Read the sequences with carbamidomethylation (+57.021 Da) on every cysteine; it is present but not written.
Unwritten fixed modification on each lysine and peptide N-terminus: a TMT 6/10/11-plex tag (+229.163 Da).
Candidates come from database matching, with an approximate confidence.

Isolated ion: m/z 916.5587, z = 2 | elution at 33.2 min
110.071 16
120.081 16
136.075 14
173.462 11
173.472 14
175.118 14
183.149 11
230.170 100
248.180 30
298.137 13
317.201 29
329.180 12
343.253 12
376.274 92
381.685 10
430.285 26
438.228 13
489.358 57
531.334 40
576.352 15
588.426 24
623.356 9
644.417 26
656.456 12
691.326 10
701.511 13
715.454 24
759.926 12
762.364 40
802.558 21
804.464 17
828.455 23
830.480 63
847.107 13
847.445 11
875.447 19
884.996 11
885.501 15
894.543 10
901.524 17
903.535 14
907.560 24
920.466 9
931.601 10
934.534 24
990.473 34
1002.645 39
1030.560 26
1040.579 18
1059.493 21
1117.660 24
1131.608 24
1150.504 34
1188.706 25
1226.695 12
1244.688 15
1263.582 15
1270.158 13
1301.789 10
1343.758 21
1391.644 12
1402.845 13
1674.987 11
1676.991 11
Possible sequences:
1. SLTLADAETLVLK (99%)
Mods: only the fixed ones
Elemental formula: C77[13C]8H148N16[15N]2O25
Calculated mass: 1831.1072 Da
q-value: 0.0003
Protein: Proteasome alpha-type subunits domain-containing protein (CTHT_0029600, G0S8E5)
Residues: 205-217
Measured neutral mass: 1831.103 Da
Interpreted peaks:
* 230.170 = tag ion
* 317.201 = b1
* 376.274 = y1
* 430.285 = b2
* 489.358 = y2
* 531.334 = b3
* 588.426 = y3
* 644.417 = b4
* 701.511 = y4
* 715.454 = b5
* 802.558 = y5
* 830.480 = b6
* 901.524 = b7
* 907.560 = prec-H2O++
* 931.601 = y6
* 1002.645 = y7
* 1030.560 = b8
* 1117.660 = y8
* 1131.608 = b9
* 1188.706 = y9
* 1226.695 = b10-H2O
* 1244.688 = b10
* 1301.789 = y10
* 1343.758 = b11
* 1402.845 = y11

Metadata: Organism of origin: Thermochaetoides thermophila. The sample: strain: CGMCC 3.17990; material: mycelium; medium: CCM medium; time: 3 days growth; temperature: 30, 50 and 55 °C mixed in one TMT set; fraction: 8. Proteolytic enzyme: trypsin. For these measurements the instrument was Q Exactive Plus and fragmentation was done by HCD.